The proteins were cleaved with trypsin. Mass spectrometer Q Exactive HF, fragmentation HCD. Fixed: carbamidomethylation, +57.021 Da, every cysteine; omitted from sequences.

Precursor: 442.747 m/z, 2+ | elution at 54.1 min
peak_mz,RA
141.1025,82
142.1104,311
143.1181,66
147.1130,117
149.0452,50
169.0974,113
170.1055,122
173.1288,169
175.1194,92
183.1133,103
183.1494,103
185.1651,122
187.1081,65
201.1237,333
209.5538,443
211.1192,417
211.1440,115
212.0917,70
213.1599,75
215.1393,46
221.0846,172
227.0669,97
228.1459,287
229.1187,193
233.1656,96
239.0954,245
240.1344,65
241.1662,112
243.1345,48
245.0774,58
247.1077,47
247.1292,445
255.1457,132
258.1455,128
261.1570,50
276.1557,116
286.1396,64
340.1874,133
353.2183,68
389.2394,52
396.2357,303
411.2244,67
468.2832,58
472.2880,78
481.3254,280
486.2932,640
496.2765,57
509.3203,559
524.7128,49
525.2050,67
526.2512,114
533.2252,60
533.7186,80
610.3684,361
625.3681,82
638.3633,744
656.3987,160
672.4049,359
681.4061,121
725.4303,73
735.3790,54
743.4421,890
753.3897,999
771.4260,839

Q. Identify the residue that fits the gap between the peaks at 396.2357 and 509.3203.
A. The difference is 113.0846, which corresponds to leucine or isoleucine (L/I), residue mass 113.0841.

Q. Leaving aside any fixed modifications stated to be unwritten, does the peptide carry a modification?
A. No, nothing to report.

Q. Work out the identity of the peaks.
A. 247.13 [y2], 228.15 [b2], 396.24 [b4], 509.32 [b5], 638.36 [b6], 753.39 [b7], 229.12 [y2-H2O], 211.12 [b2-NH3], 735.38 [b7-H2O], 481.33 [a5], 610.37 [a6], 411.22 [PALE internal], 526.25 [PALED internal]

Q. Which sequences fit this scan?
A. ARPALEDL - very high

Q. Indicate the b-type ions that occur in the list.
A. b2, b4, b5, b6 and b7.

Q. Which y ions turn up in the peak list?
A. y2.

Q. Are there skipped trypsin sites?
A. No missed sites.

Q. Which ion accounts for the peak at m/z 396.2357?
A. Ion b4 is the peak at m/z 396.2357: the first 4 residues (ARPA), charge 1+.